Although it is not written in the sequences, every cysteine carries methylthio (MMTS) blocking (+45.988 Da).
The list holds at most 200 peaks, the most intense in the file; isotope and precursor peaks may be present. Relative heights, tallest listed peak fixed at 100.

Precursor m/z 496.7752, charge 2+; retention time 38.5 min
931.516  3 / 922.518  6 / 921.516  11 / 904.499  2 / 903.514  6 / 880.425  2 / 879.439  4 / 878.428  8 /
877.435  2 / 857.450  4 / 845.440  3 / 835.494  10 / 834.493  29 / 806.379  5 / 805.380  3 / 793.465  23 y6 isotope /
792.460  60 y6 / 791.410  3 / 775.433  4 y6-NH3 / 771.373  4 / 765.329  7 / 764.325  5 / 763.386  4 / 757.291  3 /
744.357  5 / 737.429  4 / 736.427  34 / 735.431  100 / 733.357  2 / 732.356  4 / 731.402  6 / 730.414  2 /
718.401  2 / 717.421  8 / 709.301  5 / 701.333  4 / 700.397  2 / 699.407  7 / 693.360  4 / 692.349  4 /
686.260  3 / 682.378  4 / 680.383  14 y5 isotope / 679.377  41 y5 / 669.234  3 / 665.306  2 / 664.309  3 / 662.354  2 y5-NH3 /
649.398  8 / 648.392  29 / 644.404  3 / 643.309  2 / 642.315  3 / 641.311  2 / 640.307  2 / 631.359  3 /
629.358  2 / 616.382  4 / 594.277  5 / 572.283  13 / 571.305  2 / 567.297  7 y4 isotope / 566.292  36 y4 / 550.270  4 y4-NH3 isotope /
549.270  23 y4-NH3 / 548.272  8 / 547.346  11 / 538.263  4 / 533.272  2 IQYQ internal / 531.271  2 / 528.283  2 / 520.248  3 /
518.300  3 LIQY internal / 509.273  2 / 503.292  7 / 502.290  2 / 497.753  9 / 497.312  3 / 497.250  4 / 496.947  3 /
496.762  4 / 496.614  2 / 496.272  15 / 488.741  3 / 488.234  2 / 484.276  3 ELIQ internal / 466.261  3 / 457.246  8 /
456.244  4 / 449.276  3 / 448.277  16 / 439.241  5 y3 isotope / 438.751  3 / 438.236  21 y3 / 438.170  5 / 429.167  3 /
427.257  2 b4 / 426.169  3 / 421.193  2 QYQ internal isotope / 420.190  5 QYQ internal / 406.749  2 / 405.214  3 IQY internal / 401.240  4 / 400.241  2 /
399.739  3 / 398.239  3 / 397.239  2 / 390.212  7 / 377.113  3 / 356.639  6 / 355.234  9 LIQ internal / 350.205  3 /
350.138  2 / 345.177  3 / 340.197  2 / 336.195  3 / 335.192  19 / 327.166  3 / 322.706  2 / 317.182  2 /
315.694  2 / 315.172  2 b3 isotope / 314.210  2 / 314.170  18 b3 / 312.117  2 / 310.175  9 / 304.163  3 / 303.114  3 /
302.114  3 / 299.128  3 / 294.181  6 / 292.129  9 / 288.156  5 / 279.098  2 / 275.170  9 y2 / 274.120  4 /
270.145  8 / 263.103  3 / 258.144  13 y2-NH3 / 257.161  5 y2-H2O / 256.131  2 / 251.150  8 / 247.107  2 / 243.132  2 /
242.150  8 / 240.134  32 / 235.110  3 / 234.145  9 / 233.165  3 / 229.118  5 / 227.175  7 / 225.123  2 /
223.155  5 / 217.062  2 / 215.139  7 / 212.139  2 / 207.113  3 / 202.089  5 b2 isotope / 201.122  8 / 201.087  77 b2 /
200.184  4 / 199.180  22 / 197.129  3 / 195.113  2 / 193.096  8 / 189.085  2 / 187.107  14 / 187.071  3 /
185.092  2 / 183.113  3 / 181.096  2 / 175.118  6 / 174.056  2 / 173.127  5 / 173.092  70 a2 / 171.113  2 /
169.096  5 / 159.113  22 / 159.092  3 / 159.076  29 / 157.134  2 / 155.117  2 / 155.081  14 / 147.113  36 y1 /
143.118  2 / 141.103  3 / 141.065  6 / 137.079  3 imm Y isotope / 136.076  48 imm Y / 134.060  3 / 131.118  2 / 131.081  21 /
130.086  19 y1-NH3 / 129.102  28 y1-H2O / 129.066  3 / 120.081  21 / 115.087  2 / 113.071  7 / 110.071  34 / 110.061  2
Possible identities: {"AELIQYQK": "99%"}
PTMs: none
Calculated monoisotopic mass: 991.5338 Da
Cleavages seen: 6 of 7
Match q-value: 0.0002
Source protein: Coiled-coil domain-containing protein 93 (Ccdc93, Q5BJT7)
Position in protein: 490-497
Species: Rattus norvegicus
Measured neutral mass: 991.536 Da

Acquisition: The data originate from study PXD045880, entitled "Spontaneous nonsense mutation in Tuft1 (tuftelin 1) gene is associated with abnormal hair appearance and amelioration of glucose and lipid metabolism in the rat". Species of origin: Rattus norvegicus. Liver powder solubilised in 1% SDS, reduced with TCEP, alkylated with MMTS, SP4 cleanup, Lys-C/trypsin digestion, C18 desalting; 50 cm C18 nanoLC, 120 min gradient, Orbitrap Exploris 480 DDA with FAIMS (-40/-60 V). The sample: strain: BXH6 recombinant inbred; material: liver; genotype: Tuft1 nonsense mutant. Protease: trypsin. Spectra from Orbitrap Exploris 480, fragmentation method HCD.